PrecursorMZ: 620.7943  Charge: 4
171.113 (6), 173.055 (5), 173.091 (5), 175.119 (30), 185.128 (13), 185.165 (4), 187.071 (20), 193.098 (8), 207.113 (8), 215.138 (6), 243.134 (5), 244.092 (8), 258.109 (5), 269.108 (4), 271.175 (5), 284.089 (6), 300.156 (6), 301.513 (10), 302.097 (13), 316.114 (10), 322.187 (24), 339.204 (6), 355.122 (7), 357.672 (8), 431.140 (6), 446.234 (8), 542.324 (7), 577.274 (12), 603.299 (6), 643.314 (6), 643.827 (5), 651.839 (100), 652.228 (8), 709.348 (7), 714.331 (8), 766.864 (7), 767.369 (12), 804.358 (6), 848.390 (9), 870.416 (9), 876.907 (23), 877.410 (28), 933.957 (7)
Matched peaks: 175.119 (y(1) +R), 322.187 (y(2) +F), 651.839 (y(11) 2+), 709.348 (y(12) 2+ +D), 766.864 (y(13) 2+ +D), 848.390 (y(14) 2+ +Y), 876.907 (y(15) 2+ +G), 185.128 (b(2) +IA), 300.156 (b(3) +D), 171.113 (internal LG), 173.055 (internal DG), 187.071 (internal AD), 215.138 (internal EL-CO), 243.134 (internal EL), 244.092 (internal ADG), 284.089 (internal DGE-H2O), 302.097 (internal DGE), 316.114 (internal GEE), 431.140 (internal DGEE), 767.369 (y(13) 2+ 13C), 877.410 (y(15) 2+ 13C)
Putative peptide: IADGEELGYDDPAVRGHSFEFR
P(correct): 0.90
Modified residues: none
Chemical formula: C109H158N30O37
Calculated monoisotopic mass: 2479.1404 Da
Share of listed intensity explained: 69%
Bond coverage: 9 of 21
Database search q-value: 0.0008
Species: Streptomyces peucetius
Order not shown by the fragments: I1-A2, G4-L7, P12-E20

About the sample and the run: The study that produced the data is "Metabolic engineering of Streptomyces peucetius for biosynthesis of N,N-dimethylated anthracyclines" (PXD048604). The biological source of the sample is Streptomyces peucetius subsp. caesius. Digested with trypsin. Mass spectrometer Q Exactive HF, fragmentation HCD.